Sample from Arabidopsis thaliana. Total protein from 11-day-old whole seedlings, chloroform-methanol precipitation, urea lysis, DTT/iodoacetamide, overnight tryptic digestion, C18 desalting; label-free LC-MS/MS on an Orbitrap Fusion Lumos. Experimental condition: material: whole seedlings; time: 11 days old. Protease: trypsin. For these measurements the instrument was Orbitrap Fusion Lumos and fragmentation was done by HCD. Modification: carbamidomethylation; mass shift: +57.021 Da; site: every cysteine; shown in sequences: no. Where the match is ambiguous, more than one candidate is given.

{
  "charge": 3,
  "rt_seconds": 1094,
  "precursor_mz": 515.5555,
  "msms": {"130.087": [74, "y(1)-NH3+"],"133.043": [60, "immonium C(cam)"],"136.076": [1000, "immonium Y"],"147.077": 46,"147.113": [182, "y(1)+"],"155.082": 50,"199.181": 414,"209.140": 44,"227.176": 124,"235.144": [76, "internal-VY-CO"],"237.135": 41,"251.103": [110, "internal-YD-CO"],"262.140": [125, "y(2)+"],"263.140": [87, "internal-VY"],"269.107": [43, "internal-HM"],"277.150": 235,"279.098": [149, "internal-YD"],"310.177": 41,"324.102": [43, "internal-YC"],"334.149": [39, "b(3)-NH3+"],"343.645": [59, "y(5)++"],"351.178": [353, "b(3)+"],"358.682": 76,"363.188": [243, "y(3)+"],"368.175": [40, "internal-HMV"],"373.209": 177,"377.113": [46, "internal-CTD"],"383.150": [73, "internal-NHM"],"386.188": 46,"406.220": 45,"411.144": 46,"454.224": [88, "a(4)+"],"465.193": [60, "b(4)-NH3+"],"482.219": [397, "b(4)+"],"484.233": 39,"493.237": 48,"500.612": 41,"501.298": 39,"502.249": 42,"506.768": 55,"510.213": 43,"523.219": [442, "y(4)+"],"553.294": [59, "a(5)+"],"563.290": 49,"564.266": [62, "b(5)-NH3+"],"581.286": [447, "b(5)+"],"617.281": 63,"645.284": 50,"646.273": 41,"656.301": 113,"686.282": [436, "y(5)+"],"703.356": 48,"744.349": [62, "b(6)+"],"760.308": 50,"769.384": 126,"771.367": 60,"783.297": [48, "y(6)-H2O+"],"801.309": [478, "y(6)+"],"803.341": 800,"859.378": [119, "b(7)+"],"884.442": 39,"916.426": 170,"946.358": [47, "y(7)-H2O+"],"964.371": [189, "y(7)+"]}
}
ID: VNHMVYDYCTDK
Estimated confidence: 0.99
PTMs: only the fixed ones; Precursor mass error: +0.7 ppm; Neutral mass: 1543.645 Da; Residues the ladder does not order: V1-H3
Likely also present: LLGEDEPEK (2+), giving b(2)+ 227.176, y(3)+ 373.209, y(4)+ 502.249, y(5)+ 617.281, y(7)+ 803.341, y(8)+ 916.426